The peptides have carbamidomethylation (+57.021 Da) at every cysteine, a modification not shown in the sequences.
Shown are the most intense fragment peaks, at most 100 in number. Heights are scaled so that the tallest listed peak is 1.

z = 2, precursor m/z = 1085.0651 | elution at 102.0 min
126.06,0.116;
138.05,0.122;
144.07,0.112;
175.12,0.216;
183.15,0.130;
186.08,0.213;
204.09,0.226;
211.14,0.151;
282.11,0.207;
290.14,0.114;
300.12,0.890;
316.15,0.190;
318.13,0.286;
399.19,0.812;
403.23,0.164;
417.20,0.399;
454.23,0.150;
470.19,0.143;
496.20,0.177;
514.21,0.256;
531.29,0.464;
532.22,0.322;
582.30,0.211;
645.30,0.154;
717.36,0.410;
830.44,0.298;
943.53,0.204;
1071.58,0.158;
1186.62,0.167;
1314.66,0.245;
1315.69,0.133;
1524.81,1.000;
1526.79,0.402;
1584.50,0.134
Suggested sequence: [Formyl]-TSTVDLPIENQLLWQIDR
Confidence: probable
Elemental formula: C96H153N25O32; Precursor error: +2.0 ppm; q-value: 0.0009; Residues whose order the peaks leave open: T1-T3, P7-I8, E9-N10
Ion assignments:
* 175.12 = y1
* 290.14 = y2
* 403.23 = y3
* 531.29 = y4
* 717.36 = y5
* 830.44 = y6
* 943.53 = y7
* 1071.58 = y8
* 1314.66 = y10
* 1524.81 = y12
* 318.13 = b3
* 417.20 = b4
* 532.22 = b5
* 645.30 = b6
* 300.12 = b3-H2O
* 399.19 = b4-H2O
* 514.21 = b5-H2O
* 183.15 = internal LP-CO
* 211.14 = internal LP
* 316.15 = internal TVD
* 454.23 = internal PIEN

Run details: Derived from Homo sapiens. Conditions of this sample: strain: VCaP; material: prostate cancer cell line. The digesting enzyme was trypsin. Acquired on Q Exactive Plus with HCD.